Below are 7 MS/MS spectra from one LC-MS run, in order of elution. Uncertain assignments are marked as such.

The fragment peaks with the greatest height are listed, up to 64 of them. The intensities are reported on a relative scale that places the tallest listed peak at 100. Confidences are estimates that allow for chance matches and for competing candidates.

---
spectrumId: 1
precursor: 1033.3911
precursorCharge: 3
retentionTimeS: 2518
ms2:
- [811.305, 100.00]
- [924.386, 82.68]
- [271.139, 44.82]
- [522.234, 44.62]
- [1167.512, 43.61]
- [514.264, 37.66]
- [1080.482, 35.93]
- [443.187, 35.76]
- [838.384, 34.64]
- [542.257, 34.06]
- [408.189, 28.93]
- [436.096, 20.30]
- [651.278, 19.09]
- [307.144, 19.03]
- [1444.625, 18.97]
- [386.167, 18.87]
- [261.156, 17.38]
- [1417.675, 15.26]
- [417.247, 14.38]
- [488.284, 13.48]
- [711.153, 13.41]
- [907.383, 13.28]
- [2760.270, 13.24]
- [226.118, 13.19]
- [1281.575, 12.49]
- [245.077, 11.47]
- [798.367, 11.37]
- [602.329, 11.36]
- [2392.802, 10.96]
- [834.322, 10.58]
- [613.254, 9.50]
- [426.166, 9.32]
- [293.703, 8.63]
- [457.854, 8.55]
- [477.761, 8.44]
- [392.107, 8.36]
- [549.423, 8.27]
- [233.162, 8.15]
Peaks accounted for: 245.08: internal DE, 271.14: b2, 307.14: y2, 386.17: b3, 408.19: y3, 426.17: b4-NH3, 436.10: internal C(+57.02)DC(+57.02), 443.19: b4, 514.26: a5, 522.23: y4, 542.26: b5, 651.28: y5, 811.31: y6, 924.39: y7, 1080.48: y9, 1167.51: y10, 1444.63: y12
Suggested sequence: (+57.02)-VNDGVC(+57.02)DC(+57.02)C(+57.02)DGTDEYNSGVIC(+57.02)ENTC(+57.02)K (leaning, 75%)
Precursor neutral mass: 3097.151 Da

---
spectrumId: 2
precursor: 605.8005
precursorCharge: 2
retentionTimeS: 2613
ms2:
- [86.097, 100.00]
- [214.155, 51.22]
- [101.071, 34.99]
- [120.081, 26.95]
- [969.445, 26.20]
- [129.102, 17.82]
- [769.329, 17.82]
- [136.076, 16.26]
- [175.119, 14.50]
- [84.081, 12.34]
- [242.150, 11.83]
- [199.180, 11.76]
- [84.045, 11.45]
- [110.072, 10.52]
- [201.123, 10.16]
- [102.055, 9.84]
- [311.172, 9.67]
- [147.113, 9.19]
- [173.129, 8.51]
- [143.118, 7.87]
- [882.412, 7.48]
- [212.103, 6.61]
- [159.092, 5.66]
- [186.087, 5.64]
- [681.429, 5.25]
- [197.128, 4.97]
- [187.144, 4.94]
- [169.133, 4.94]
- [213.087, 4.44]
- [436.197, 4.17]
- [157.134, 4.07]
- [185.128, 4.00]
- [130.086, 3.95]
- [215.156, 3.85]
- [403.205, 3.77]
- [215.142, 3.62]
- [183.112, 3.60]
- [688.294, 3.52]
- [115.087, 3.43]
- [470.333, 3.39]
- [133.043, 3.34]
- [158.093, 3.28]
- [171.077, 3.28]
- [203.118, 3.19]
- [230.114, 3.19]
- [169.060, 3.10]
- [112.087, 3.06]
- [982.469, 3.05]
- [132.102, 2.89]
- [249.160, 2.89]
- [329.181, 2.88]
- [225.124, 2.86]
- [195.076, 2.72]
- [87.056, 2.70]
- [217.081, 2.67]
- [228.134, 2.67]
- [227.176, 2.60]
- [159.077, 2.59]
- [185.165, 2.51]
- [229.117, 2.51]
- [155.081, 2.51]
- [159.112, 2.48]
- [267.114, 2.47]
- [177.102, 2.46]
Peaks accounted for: 84.05: imm E-H2O, 86.10: imm L/I, 101.07: a1, 102.06: imm E, 112.09: imm R-NH3, 120.08: imm F, 133.04: imm C(cam), 158.09: y1-NH3, 173.13: internal LS-CO, 175.12: y1, 183.11: internal LS-H2O, 201.12: internal LS, 214.16: a2, 215.16: a2 13C, 242.15: b2, 311.17: b3-H2O, 329.18: b3, 436.20: y3, 769.33: y6, 882.41: y7, 969.45: y8
Suggested sequence: (+57.02)-ALSIGFETC(+57.02)R (leaning, 65%)
Precursor neutral mass: 1209.586 Da

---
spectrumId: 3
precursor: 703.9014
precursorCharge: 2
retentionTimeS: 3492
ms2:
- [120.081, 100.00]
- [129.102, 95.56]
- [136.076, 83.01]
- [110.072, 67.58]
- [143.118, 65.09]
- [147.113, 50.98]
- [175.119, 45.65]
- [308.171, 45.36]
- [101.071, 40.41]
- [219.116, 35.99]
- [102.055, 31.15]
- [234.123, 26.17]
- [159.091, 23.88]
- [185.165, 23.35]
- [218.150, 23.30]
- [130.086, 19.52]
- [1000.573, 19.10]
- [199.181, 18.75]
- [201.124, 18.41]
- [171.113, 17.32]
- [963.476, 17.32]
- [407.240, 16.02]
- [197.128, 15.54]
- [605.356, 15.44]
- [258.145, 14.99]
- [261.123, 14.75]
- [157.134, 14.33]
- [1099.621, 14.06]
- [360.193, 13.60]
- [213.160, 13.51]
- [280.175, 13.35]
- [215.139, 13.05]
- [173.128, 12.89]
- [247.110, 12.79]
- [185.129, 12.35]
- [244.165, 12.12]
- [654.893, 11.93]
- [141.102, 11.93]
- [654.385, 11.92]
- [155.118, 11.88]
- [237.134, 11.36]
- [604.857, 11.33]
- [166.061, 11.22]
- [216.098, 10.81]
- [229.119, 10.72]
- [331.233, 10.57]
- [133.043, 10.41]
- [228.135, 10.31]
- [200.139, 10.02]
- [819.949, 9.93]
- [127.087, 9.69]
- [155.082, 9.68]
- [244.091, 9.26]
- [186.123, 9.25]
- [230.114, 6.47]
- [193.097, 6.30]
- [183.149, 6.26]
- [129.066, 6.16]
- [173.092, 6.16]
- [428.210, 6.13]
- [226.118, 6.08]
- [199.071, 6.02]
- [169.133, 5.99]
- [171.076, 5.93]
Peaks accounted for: 101.07: imm Q, 102.06: imm E, 110.07: imm H, 129.10: y1-H2O, 130.09: y1-NH3, 143.12: a1, 147.11: y1, 171.11: b1, 200.14: y2-H2O, 201.12: y2-NH3, 218.15: y2, 280.18: a2, 308.17: b2, 331.23: y3, 407.24: b3, 428.21: internal AQDL, 1000.57: y9
Suggested sequence: (+57.02)-IHVLEAQDLIAK (fairly confident, 85%)
Share of listed intensity explained: 41%
From protein: Extended synaptotagmin-1 (ESYT1, Q9BSJ8)
Precursor neutral mass: 1405.788 Da
Order not fixed by the main ion series: L4-L9

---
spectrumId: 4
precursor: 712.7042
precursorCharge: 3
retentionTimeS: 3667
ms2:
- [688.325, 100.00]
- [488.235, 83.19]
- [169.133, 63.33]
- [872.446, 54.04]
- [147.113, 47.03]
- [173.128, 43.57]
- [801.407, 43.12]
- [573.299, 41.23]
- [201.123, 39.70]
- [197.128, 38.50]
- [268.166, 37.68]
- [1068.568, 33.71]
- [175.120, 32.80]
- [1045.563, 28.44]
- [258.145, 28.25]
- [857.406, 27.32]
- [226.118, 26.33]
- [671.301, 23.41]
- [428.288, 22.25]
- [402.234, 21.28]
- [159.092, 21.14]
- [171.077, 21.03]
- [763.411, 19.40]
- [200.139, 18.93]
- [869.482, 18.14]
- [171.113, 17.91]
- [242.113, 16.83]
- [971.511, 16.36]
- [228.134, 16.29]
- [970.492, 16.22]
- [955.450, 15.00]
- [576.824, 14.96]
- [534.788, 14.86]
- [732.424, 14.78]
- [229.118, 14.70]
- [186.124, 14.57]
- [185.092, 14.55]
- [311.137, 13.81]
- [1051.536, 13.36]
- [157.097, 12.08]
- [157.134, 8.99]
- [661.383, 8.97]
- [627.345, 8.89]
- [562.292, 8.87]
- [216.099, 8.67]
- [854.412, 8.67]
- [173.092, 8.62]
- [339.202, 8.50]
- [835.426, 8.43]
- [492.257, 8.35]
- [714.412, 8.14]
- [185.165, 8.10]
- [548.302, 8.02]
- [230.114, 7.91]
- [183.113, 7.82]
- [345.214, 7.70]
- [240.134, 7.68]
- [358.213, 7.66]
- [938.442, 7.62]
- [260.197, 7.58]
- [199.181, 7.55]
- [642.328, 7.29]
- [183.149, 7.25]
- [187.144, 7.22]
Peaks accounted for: 147.11: y1, 183.11: b2-NH3, 200.14: b2, 268.17: internal PVA, 345.21: y3, 402.23: y4, 534.79: y11^2+, 562.29: b5, 573.30: y6, 671.30: y7-NH3, 688.33: y7, 801.41: y8, 854.41: b7, 872.45: y9, 955.45: b8, 971.51: y10, 1051.54: y11-NH3, 1068.57: y11
Suggested sequence: AKNTFYETLPVAIN(+0.98)GNGPTK (fairly confident, 95%)
Share of listed intensity explained: 38%
From protein: Procollagen-lysine,2-oxoglutarate 5-dioxygenase 2 (PLOD2, O00469)
Precursor neutral mass: 2135.091 Da
Order not fixed by the main ion series: A1-K2, N3-F5, Y6-E7, G15-N16, P18-T19

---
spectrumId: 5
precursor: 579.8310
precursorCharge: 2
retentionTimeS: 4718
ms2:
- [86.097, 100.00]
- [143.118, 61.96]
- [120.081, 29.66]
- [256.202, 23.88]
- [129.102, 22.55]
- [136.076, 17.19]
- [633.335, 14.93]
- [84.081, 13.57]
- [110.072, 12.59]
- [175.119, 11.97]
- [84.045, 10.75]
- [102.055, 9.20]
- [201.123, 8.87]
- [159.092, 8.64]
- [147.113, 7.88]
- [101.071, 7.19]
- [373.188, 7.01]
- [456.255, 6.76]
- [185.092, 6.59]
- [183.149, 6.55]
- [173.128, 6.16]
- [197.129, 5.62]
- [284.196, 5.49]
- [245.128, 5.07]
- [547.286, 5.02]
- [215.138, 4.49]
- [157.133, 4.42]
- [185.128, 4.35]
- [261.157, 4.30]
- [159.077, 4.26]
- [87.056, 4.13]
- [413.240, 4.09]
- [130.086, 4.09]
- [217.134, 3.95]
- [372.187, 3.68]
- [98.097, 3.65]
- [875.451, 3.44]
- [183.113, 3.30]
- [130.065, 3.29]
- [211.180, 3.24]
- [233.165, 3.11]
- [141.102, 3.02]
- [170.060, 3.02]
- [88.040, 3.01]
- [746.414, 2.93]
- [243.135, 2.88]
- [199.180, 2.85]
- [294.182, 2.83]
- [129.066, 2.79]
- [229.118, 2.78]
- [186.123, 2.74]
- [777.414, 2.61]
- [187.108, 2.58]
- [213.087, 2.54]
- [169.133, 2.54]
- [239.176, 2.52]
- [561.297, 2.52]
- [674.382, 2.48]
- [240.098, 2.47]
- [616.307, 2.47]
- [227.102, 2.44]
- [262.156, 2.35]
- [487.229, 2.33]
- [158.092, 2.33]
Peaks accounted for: 84.05: imm E-H2O, 84.08: imm K-NH3, 86.10: imm L/I, 87.06: imm N, 101.07: imm Q, 102.06: imm E, 120.08: imm F, 129.10: y1-H2O, 130.09: y1-NH3, 143.12: a1, 147.11: y1, 215.14: internal IE-CO, 217.13: internal PF-CO, 243.14: internal IE, 245.13: internal PF, 256.20: a2, 261.16: y2, 284.20: b2, 372.19: y3-NH3, 373.19: internal PFQ, 413.24: b3, 487.23: internal PFQN, 616.31: y5-NH3, 633.34: y5, 746.41: y6, 875.45: y7
Suggested sequence: (+57.02)-IIELPFQNK (leaning, 70%)
Precursor neutral mass: 1157.647 Da

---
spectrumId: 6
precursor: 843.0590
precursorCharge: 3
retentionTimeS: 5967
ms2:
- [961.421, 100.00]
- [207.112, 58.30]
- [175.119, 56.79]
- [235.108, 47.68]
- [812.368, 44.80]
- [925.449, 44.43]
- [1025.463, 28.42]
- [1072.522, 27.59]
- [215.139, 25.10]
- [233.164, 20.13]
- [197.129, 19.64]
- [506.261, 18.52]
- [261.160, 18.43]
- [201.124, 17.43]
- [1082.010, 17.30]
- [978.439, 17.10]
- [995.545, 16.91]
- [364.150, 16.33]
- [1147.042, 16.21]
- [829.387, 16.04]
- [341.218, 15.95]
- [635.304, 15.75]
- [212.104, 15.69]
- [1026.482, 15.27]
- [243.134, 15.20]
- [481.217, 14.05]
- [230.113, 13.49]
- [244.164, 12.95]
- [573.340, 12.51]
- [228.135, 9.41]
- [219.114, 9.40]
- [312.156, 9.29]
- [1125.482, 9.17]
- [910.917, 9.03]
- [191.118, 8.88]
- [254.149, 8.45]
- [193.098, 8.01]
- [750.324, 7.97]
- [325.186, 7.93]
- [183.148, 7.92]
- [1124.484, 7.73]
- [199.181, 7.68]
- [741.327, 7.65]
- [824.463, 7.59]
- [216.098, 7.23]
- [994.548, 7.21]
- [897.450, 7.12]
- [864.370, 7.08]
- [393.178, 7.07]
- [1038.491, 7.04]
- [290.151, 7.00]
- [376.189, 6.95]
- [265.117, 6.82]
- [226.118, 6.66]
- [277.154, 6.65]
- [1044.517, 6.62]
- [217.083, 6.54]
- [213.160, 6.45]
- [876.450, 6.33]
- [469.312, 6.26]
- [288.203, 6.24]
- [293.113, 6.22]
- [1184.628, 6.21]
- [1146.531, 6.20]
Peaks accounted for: 175.12: y1, 207.11: a2, 235.11: b2, 364.15: b3, 393.18: internal TQY, 506.26: internal LTQY, 573.34: y4, 829.39: y12^2+, 910.92: y13^2+, 1025.46: y15^2+, 1038.49: y8-NH3, 1082.01: y16^2+, 1146.53: y17^2+, 1147.04: y17^2+ 13C
Suggested sequence: AYELTQYYFYEYGFDELRR selected as M+1 (fairly confident, 90%)
Share of listed intensity explained: 31%
From protein: Protein TASOR (TASOR, Q9UK61)
Precursor neutral mass: 2526.155 Da (M+1 peak)
Order not fixed by the main ion series: A1-Y2, T5-Q6, Y8-D15, E16-R18

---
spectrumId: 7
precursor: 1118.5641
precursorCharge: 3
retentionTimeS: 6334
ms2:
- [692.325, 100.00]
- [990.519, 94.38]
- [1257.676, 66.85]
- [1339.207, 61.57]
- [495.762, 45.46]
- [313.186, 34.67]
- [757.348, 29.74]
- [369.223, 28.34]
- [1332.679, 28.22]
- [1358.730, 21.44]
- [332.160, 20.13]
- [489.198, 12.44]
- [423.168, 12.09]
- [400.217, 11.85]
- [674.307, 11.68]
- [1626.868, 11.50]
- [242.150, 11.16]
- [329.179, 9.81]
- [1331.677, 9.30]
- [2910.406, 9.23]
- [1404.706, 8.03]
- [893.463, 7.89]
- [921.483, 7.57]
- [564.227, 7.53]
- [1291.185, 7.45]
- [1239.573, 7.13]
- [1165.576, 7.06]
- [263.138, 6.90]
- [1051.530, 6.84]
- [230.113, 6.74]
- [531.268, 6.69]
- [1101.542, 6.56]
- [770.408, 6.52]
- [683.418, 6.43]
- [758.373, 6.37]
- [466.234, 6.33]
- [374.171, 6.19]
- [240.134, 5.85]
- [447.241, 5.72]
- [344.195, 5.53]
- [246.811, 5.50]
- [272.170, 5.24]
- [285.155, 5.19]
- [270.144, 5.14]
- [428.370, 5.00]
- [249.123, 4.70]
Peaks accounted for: 263.14: b2, 270.14: internal TPA, 272.17: y2, 329.18: internal VQT, 369.22: y3, 423.17: b3, 447.24: y8^2+, 495.76: y9^2+, 893.46: y8, 990.52: y9, 1257.68: y12, 1358.73: y13
Suggested sequence: VYC(+57.02)ISDGGQSAVSESLLVQTPAVPPGPC(+57.02)LPPR selected as M+2 (fairly confident, 85%)
Share of listed intensity explained: 39%
From protein: Fibronectin type-III domain-containing protein 3A (FNDC3A, Q9Y2H6)
Precursor neutral mass: 3352.670 Da (M+2 peak)
Order not fixed by the main ion series: V1-Y2, I4-Q19, P21-V23, P25-L29, P31-R32

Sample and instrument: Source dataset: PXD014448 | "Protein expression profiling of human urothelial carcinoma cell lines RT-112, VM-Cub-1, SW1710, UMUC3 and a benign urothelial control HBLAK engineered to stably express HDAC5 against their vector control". The sample under study is from Homo sapiens. The sample: strain: HBLAK; material: cultured cells; genotype: empty vector control; health: benign urothelial; medium: CnT-Prime epithelial culture medium. Protein cleavage by trypsin. MS2 spectra: HCD, acquired on Q Exactive.